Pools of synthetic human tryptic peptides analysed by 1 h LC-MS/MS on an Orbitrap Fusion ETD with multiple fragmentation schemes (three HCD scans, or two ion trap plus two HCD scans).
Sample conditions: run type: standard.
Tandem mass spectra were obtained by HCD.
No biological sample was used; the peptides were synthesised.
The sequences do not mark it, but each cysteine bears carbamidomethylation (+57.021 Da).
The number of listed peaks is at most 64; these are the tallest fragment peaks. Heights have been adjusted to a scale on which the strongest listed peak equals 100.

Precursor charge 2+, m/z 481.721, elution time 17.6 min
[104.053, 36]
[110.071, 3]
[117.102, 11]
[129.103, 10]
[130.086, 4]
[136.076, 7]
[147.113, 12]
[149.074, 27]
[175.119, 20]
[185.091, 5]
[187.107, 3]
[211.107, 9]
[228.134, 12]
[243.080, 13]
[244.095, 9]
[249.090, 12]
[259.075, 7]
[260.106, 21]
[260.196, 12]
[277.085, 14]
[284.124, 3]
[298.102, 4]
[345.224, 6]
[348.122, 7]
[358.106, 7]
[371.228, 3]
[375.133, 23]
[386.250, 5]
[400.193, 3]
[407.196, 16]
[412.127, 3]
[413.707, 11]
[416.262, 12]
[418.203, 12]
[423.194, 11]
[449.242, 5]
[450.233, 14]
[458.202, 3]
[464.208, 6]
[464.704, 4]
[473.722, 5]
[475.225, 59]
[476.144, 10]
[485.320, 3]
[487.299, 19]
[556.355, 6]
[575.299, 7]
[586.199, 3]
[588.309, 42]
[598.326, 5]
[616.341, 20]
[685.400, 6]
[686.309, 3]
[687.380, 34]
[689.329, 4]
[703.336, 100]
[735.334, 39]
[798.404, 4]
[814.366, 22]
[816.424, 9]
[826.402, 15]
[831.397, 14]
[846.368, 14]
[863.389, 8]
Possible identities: {"MQDLGGGER": "99%"}
PTMs: none | Theoretical neutral mass: 961.4287 Da | Share of listed intensity explained: 48% | Cleavages seen: 6 of 8 | Order not shown by the fragments: G6-E8
Marked peaks: 703.336 -> y7 | 475.225 -> y5 | 588.309 -> y6 | 104.053 -> immonium M | 375.133 -> b3 | 814.366 -> y8-17 | 260.106 -> b2 | 175.119 -> y1 | 407.196 -> y8-18^2 | 831.397 -> y8 | 243.080 -> b2-17 | 418.203 -> y4 | 228.134 -> int. LGG | 358.106 -> b3-17 | 686.309 -> y7-17 | 458.202 -> y5-17 | 400.193 -> y4-18